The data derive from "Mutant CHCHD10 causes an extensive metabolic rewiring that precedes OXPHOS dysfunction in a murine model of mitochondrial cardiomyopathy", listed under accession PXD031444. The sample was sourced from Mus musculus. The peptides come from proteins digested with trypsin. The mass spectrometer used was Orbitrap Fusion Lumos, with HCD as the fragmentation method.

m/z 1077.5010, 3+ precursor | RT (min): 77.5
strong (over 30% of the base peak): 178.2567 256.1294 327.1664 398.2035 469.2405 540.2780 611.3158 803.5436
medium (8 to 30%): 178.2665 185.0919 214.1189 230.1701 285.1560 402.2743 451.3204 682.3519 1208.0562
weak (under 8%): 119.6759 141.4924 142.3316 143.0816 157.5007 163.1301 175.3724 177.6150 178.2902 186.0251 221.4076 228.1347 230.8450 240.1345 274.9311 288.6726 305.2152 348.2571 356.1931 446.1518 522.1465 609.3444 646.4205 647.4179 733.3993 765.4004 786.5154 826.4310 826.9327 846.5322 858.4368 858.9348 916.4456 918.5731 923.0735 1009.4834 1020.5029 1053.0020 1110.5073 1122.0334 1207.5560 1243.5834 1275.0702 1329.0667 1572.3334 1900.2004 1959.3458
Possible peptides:
* (ac)-AAAAAAAAAAGDSDSWDADTFSM(ox)EDPVRK(tmtpro), probability 90%
Chemical formula: C130[13C]7H209N35[15N]2O51S
Precursor mass error: +0.5 ppm
Share of listed intensity explained: 76%
Cleavages seen: 13 of 28
Observed mass: 3229.481 Da
Residues whose order the peaks leave open: A1-A2, A10-D17, A18-D19, T20-E24, P26-R28
Peak labels:
| m/z | ion |
|---|---|
| 451.3204 | y1 |
| 803.5436 | y4 |
| 402.2743 | y4^2 |
| 918.5731 | y5 |
| 765.4004 | y10^2 |
| 858.4368 | y12^2 |
| 1275.0702 | y20^2 |
| 185.0919 | b2 |
| 256.1294 | b3 |
| 327.1664 | b4 |
| 398.2035 | b5 |
| 469.2405 | b6 |
| 540.2780 | b7 |
| 611.3158 | b8 |
| 682.3519 | b9 |
| 786.5154 | y4-17 |
| 733.3993 | y10-64^2 |
| 826.4310 | y12-64^2 |
| 228.1347 | a3 |
| 143.0816 | AA internal |
| 214.1189 | AAA internal |
| 285.1560 | AAAA internal |
| 305.2152 | tag ion |
| 826.9327 | y12-64^2 13C |
| 858.9348 | y12^2 13C |